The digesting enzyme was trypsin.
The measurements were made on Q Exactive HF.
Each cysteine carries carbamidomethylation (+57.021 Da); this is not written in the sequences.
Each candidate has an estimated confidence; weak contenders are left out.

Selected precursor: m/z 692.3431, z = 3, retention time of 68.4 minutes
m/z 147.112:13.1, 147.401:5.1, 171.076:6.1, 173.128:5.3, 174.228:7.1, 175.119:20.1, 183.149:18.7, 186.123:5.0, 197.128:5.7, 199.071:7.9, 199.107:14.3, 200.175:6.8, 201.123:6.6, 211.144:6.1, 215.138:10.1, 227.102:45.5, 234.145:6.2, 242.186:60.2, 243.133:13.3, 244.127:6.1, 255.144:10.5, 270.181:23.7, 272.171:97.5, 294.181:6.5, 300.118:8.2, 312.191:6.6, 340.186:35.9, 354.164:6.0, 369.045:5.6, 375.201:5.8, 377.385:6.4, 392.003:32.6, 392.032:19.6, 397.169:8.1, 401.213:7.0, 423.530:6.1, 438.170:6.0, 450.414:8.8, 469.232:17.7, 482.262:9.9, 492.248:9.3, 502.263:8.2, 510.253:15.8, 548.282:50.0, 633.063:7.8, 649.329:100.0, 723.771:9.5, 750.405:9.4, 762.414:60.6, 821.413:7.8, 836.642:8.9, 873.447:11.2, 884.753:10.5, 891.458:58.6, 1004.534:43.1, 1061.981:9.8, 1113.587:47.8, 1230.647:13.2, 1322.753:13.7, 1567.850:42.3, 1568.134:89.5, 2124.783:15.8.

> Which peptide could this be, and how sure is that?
{"ESTPLESTPEIELTFEPR": "99%"}

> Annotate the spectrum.
175.119 = y1 | 183.149 = int. PL-CO | 197.128 = int. LT-H2O | 199.071 = b2-H2O | 199.107 = int. TP | 211.144 = int. PL | 215.138 = int. LT | 227.102 = int. PE | 243.133 = int. LE | 255.144 = y2-NH3 | 272.171 = y2 | 294.181 = int. TPL-H2O | 300.118 = b3-H2O | 312.191 = int. TPL | 340.186 = int. PLE | 397.169 = b4-H2O | 401.213 = y3 | 469.232 = int. PEIE | 510.253 = b5-H2O | 548.282 = y4 | 649.329 = y5 | 762.414 = y6 | 873.447 = y7-H2O | 891.458 = y7 | 1004.534 = y8

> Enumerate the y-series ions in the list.
y1, y2, y3, y4, y5, y6, y7 and y8.